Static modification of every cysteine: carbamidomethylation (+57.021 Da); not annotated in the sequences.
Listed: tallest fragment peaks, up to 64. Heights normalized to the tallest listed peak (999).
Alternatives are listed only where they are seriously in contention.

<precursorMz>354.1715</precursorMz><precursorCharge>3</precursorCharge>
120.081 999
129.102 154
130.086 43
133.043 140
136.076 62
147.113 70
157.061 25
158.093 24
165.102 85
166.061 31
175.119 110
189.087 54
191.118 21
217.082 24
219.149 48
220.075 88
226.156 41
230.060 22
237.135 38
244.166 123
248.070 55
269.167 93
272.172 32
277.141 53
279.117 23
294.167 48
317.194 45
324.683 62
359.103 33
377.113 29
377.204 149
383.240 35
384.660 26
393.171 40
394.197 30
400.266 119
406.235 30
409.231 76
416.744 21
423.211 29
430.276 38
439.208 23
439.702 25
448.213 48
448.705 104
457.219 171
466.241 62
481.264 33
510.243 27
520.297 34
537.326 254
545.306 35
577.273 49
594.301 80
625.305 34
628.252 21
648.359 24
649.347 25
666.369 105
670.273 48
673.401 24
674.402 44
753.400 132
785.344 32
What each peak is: 120.081 F immonium; 537.326 y4; 457.219 y7++; 129.102 y1-H2O; 377.204 y6++; 133.043 C(cam) immonium; 753.400 y6; 244.166 y2; 400.266 y3; 666.369 y5; 448.705 y7-NH3++; 269.167 y4++; 220.075 internal-CS-CO; 147.113 y1; 324.683 y5-H2O++; 248.070 internal-CS; 189.087 internal-SE-CO; 294.167 internal-HR; 448.213 y7-H2O++; 130.086 y1-NH3; 226.156 y2-H2O; 383.240 y3-NH3; 520.297 y4-NH3; 359.103 internal-CSE-H2O; 423.211 internal-EHR; 377.113 internal-CSE; 510.243 internal-SEHR; 649.347 y5-NH3; 648.359 y5-H2O; 217.082 internal-SE; 230.060 internal-CS-H2O
Proposed peptide: FCSEHRPK
Probability: 0.99
Calculated mass: 1059.4920 Da; Matched intensity: 71%; Backbone bonds with an ion: 7 of 7; Taxon: Homo sapiens; Measured neutral mass: 1059.493 Da; Stretches of unproven order: none

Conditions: This sample is of Homo sapiens origin. Sample conditions: clinical group: histologically normal; time: fetal; material: heart; extract: basic reversed-phase peptide fractionation; method: basic reversed-phase fractionation, LTQ Orbitrap Elite; fraction: 03. Fragmented using HCD.